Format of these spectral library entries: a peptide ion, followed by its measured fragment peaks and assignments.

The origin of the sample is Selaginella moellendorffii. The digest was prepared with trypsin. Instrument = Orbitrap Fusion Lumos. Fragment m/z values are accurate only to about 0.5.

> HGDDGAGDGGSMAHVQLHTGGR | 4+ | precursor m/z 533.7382
• (277.34,4) b6++
• (390.33,8) y4
• (391.70,5)
• (403.22,5)
• (432.20,9)
• (433.15,4)
• (434.36,4)
• (451.20,7)
• (464.17,20)
• (470.35,48) y14+++
• (482.32,14) b5
• (483.43,5) b5 M+1
• (495.14,4)
• (502.79,21)
• (503.54,11)
• (508.43,17)
• (509.21,9)
• (513.25,6)
• (515.75,8)
• (520.65,8)
• (521.56,22)
• (522.35,15)
• (524.92,100)
• (525.83,23)
• (527.42,16) y5
• (553.33,25) b6
• (554.30,8) b6 M+1
• (564.17,4)
• (570.25,9)
• (575.90,4)
• (581.98,8)
• (595.67,4)
• (604.15,21) y11++
• (605.10,4)
• (610.33,12) b7
• (611.49,5) b7 M+1
• (615.47,4)
• (640.66,6)
• (647.62,17) y12++
• (648.66,9)
• (657.71,4)
• (659.89,5)
• (666.11,10) y21+++
• (667.13,7)
• (676.20,22) y13++
• (677.11,9)
• (680.65,19)
• (695.72,11)
• (704.68,49) y14++
• (705.68,15)
• (725.43,15) b8
• (726.41,8) b8 M+1
• (747.13,5) b16++
• (753.13,6)
• (762.21,11) y15++
• (763.11,5)
• (768.67,5) y7
• (781.75,7)
• (782.62,8)
• (790.76,14) y16++
• (791.66,8)
• (803.68,5) b17++
• (908.53,6)
• (926.64,5)
Confidence: very strong

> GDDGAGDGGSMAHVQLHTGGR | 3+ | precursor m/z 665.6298
• (416.33,7)
• (527.39,5)
• (552.40,5)
• (564.45,5)
• (570.32,22) y18+++ or b7-H2O
• (571.44,4)
• (588.39,6)
• (602.38,8)
• (603.15,5)
• (606.11,5)
• (608.65,40) y19+++
• (609.70,4)
• (611.12,5)
• (614.72,4)
• (626.83,5)
• (627.83,4)
• (630.38,6)
• (631.42,4)
• (634.01,13)
• (635.17,6)
• (639.05,8)
• (640.09,6)
• (641.08,4)
• (642.38,8)
• (644.63,7)
• (645.60,7)
• (646.71,7)
• (647.72,13) y12++
• (648.57,19)
• (649.75,6)
• (650.52,4)
• (651.17,7)
• (652.15,4)
• (653.02,5)
• (653.94,22)
• (655.70,5)
• (656.68,23)
• (657.41,19)
• (676.17,13) y13++
• (677.10,3)
• (704.70,49) y14++
• (705.59,15)
• (752.80,4)
• (762.26,17) y15++
• (763.04,4)
• (781.77,6)
• (790.78,100) y16++
• (791.61,30)
• (826.19,11) y17++
• (827.27,5)
• (854.84,14) y18++
• (855.62,4)
• (865.96,4)
• (867.72,4)
• (868.82,3)
• (912.05,5) y19++
• (913.30,10)
• (914.35,17)
• (915.29,6)
• (931.66,9)
• (943.77,12)
• (944.79,5)
• (1052.68,4)
• (1071.68,5)
Confidence: very strong